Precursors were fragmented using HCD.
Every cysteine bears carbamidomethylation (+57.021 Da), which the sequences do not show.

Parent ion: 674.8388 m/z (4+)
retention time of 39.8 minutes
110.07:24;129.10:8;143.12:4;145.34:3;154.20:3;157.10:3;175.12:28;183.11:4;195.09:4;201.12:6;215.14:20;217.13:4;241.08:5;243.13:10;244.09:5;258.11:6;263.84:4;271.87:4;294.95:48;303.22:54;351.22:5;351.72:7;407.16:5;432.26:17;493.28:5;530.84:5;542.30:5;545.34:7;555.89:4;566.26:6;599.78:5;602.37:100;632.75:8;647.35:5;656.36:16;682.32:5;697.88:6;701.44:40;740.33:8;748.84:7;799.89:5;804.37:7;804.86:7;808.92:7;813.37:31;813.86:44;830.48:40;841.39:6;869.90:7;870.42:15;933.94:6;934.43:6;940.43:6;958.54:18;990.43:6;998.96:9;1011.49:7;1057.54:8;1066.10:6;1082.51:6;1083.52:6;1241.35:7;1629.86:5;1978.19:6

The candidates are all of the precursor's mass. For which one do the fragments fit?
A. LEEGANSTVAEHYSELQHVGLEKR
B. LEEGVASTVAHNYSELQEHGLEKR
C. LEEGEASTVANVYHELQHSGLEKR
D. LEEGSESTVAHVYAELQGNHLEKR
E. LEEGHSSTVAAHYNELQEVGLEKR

Answer: E

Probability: 0.99
Labelled peaks:
- 110.07: imm H
- 129.10: internal-VG-CO
- 157.10: internal-VG
- 175.12: y(1)
- 183.11: internal-TV-H2O
- 195.09: internal-GH
- 201.12: internal-TV
- 215.14: a(2)
- 243.13: b(2)
- 244.09: internal-NE
- 258.11: internal-QE
- 303.22: y(2)
- 351.22: y(6)(2+)
- 407.16: internal-YNE
- 432.26: y(3)
- 545.34: y(4)
- 566.26: b(5)
- 602.37: y(5)
- 701.44: y(6)
- 740.33: b(7)
- 748.84: b(14)(2+)
- 804.37: b(15)-H2O(2+)
- 804.86: b(15)-NH3(2+)
- 813.37: b(15)(2+)
- 813.86: b(15)(2+) M+1
- 830.48: y(7)
- 869.90: b(16)(2+)
- 933.94: b(17)(2+)
- 940.43: b(9)
- 958.54: y(8)
- 1011.49: b(10)
- 1057.54: y(19)-NH3(2+)
- 1082.51: b(11)
- 1083.52: b(11) M+1